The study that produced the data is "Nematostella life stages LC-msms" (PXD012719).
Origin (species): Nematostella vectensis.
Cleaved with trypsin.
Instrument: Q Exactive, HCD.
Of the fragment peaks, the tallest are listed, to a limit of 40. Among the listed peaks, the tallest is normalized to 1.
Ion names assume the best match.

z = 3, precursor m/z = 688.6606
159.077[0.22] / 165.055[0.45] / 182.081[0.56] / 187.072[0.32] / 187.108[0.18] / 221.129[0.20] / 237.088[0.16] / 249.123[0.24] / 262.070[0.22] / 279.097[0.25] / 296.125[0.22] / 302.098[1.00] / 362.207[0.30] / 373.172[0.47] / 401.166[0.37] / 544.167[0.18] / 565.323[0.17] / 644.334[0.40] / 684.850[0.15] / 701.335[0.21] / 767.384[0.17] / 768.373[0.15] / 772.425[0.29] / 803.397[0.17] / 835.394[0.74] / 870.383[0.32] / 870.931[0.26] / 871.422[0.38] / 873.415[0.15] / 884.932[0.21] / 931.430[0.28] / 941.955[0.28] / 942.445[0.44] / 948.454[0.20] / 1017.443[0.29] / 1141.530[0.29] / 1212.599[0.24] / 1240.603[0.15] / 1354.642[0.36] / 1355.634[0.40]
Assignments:
182.081 → y1+ +Y
296.125 → y2+ +N
948.454 → y8+
187.072 → b2+ +GE
302.098 → b3+ +D
401.166 → b4+ +V
870.383 → b8+
1017.443 → b9+ +F
701.335 → b12++ +VER
835.394 → b15++ +PGN
884.932 → b16++ +V
941.955 → b17++ +N
279.097 → y2-NH3+
931.430 → y8-NH3+
159.077 → a2+
373.172 → a4+
Peptide: GEDVKPDEFVERPGNVNY [0.99]
Mods: none
Error: +0.2 ppm
Backbone bonds with an ion: 10 of 17
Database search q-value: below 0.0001
Species: Nematostella vectensis
Residues whose order the peaks leave open: G1-E2, K5-E8, E11-R12, P13-N15